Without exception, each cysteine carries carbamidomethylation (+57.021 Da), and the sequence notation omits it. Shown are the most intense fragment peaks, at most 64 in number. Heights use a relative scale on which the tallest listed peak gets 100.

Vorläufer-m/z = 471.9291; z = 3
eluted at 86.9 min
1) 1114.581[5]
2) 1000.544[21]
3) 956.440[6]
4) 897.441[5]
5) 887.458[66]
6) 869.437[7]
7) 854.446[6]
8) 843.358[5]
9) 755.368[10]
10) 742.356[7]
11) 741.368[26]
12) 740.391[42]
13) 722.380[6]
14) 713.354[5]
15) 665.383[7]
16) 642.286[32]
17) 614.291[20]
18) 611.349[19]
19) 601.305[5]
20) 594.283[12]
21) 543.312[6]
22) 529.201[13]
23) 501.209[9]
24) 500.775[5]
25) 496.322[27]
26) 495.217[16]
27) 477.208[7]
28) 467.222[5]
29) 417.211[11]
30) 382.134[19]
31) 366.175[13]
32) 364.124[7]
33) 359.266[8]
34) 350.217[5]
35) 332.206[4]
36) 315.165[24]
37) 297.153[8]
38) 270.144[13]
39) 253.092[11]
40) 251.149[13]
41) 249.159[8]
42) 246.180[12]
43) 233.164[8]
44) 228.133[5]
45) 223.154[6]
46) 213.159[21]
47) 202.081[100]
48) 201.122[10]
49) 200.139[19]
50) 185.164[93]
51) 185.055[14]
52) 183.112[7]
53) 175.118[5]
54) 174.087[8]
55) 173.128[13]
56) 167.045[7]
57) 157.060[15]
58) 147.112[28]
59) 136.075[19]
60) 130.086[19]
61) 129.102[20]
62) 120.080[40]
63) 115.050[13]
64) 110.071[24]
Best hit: VLSNLFEDHLVK - very high
Mods: none
Formula: C65H104N16O19
Explained intensity: 72%
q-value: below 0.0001
Organism: Mytilus edulis
Fragment ions:
110.071 immonium H
120.080 immonium F
129.102 y1-H2O
130.086 y1-NH3
147.112 y1
173.128 LS-CO internal
174.087 SN-CO internal
183.112 LS-H2O internal
185.164 a2
200.139 NL-CO internal
201.122 LS internal
202.081 SN internal
213.159 b2
223.154 HL-CO internal
228.133 NL internal
246.180 y2
251.149 HL internal
253.092 DH internal
297.153 LSN-H2O internal
315.165 LSN internal
350.217 HLV internal
359.266 y3
364.124 EDH-H2O internal
366.175 DHL internal
382.134 EDH internal
495.217 EDHL internal
496.322 y4
500.775 y8^2+
529.201 FEDH internal
601.305 y10^2+
611.349 y5
722.380 y6-H2O
740.391 y6
887.458 y7
1000.544 y8
1114.581 y9

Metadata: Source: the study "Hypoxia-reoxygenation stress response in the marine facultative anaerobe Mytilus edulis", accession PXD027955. The material is from Mytilus edulis. Cleavage enzyme: trypsin. Which instrument? Q Exactive.